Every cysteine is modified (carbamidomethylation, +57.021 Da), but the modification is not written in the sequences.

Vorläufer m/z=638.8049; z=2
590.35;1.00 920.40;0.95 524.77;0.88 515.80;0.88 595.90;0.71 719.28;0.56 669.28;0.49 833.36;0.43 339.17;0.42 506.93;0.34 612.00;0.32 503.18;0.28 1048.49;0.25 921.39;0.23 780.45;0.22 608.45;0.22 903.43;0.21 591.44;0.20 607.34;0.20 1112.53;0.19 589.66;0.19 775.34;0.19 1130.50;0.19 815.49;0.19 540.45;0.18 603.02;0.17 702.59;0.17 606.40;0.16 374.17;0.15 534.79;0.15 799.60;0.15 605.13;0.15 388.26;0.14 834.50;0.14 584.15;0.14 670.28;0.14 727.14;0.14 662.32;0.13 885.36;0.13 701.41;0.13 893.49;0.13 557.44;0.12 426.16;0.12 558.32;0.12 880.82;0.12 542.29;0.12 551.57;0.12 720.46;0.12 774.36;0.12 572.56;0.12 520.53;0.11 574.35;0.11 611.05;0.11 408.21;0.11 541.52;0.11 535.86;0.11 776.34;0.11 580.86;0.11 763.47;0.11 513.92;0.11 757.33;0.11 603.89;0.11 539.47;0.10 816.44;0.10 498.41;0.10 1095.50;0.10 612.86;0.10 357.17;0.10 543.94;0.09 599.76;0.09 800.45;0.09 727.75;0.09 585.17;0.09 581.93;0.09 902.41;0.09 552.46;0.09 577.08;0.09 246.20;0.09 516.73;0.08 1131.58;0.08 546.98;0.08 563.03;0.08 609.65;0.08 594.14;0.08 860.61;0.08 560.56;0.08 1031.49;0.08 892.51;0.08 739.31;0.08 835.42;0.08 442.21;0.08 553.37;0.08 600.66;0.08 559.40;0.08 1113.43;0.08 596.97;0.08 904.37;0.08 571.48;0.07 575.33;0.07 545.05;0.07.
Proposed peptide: EVQSNESEQVK [0.99]
Modifications: none
Theoretical neutral mass: 1275.5943 Da
Precursor mass error: +0.8 ppm
Share of listed intensity explained: 40%
Backbone bonds with an ion: 9 of 10
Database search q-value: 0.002
Organism: Mesomycoplasma hyopneumoniae
Residues whose order the peaks leave open: E1-V2
Explained peaks: 246.20 [y2]; 374.17 [y3]; 503.18 [y4]; 590.35 [y5]; 719.28 [y6]; 833.36 [y7]; 920.40 [y8]; 1048.49 [y9]; 524.77 [y9++]; 357.17 [b3]; 774.36 [b7]; 1130.50 [b10]; 902.41 [y8-H2O]; 339.17 [b3-H2O]; 426.16 [b4-H2O]; 669.28 [b6-H2O]; 885.36 [b8-H2O]; 903.43 [b8 or y8-NH3]; 591.44 [y5 M+1]; 720.46 [y6 M+1]; 834.50 [y7 M+1]; 921.39 [y8 M+1]; 1131.58 [b10 M+1]

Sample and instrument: Species listed for the study: Mesomycoplasma hyopneumoniae 232 and Mycoplasma feriruminatoris. Sample details: strain: 232; material: cells; medium: Hayflick medium without glucose with 0.5% sodium pyruvate; time: 48 h growth. Digestion protease: trypsin. Fragmentation by CID; spectra measured on LTQ Orbitrap Velos. The fragment scans are low resolution (about ±0.5 m/z).